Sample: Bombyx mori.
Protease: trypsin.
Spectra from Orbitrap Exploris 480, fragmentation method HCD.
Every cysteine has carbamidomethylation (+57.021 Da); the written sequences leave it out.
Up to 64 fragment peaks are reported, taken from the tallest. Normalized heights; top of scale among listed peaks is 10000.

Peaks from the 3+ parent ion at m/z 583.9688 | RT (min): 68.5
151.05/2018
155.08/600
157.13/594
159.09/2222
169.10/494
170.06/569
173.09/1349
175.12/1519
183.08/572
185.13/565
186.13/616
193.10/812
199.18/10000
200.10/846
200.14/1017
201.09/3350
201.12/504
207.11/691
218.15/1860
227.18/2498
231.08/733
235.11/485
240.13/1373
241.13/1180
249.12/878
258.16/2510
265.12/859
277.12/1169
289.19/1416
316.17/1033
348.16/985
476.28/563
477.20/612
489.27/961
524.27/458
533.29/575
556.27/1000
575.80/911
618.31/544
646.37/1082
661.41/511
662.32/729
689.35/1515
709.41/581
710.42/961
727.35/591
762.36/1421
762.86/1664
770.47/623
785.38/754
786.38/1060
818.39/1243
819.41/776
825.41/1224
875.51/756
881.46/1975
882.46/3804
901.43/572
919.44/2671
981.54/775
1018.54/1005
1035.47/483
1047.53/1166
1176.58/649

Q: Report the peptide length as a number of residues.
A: It contains 16 residues.

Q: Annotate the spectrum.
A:
218.15	y2+ +AK
289.19	y3+ +A
489.27	y5+ +AE
618.31	y6+ +E
689.35	y7+ +A
818.39	y8+ +E
919.44	y9+ +T
1047.53	y10+ +K
524.27	y10++
1176.58	y11+ +E
662.32	y12++ +F
762.36	y14++ +AE
227.18	b2+ +LI
200.14	y2-H2O+
201.12	y2-NH3+
901.43	y9-H2O+
199.18	a2+
348.16	internal AEF
477.20	internal AEFE
762.86	y14++ isotope

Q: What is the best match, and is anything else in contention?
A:
#1 LIAEFEKTEAEAEAAK (confident, 99%)

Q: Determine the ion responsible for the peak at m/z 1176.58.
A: The peak at m/z 1176.58 is the ion y11+, which here means the last 11 residues (EKTEAEAEAAK), charge 1+.

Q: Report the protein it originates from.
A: Proteasome subunit alpha type (A0A8R2M533), residues 236 to 251.

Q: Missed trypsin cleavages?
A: Yes; the enzyme missed 1, after K7.

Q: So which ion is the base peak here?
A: m/z 199.18, ion a2+, the first 2 residues (LI), charge 1+, minus CO.